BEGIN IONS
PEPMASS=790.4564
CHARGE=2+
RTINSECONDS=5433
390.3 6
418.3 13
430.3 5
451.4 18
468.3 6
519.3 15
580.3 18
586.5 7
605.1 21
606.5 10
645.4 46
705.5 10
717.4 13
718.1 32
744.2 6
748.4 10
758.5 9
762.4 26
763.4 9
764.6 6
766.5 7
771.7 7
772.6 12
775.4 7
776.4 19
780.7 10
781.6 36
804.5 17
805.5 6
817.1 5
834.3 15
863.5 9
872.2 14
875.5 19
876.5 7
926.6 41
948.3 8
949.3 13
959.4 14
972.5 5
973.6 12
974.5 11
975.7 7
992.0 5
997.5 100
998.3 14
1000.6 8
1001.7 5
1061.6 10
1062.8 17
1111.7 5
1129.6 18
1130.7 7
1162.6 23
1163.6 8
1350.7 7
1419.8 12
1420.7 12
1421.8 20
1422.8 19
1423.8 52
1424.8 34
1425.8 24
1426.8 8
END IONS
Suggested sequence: (+304.21)-LTWASHEK(+304.21) 99%
PTMs: a TMTpro tag on the N-terminus and a TMTpro tag on K8; Molecular formula: C60[13C]14H116N14[15N]4O19; Theoretical neutral mass: 1578.9015 Da; Share of listed intensity explained: 31%; Protein's organism: Homo sapiens; Order not shown by the fragments: none
Identified fragments: 390.3 (a(1)) | 418.3 (b(1)) | 451.4 (y(1)) | 519.3 (b(2)) | 580.3 (y(2)) | 705.5 (b(3)) | 717.4 (y(3)) | 758.5 (b(4)-18) | 776.4 (b(4)) | 781.6 (precursor-18^2+) | 804.5 (y(4)) | 805.5 (y(4) isotope) | 863.5 (b(5)) | 875.5 (y(5)) | 876.5 (y(5) isotope) | 972.5 (a(6)) | 1000.6 (b(6)) | 1001.7 (b(6) isotope) | 1061.6 (y(6)) | 1111.7 (b(7)-18) | 1129.6 (b(7)) | 1130.7 (b(7) isotope) | 1162.6 (y(7)) | 1163.6 (y(7) isotope)

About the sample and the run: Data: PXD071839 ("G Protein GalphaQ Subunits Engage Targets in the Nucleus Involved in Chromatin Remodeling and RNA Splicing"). Sample origin: Homo sapiens. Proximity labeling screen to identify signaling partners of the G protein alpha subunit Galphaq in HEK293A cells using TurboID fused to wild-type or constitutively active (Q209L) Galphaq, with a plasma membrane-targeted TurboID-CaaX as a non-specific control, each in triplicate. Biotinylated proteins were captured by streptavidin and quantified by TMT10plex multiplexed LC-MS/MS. Recorded for this sample: strain: HEK293A; material: cells; extract: streptavidin pulldown of biotinylated proteins; multiplexed conditions: Galphaq(Q209L)-TurboID, Galphaq(wild type)-TurboID, TurboID-CaaX control. Proteins were proteolysed with trypsin. For these measurements the instrument was Orbitrap Fusion and fragmentation was done by CID. Low-resolution MS/MS; allow 0.5 m/z on fragment masses.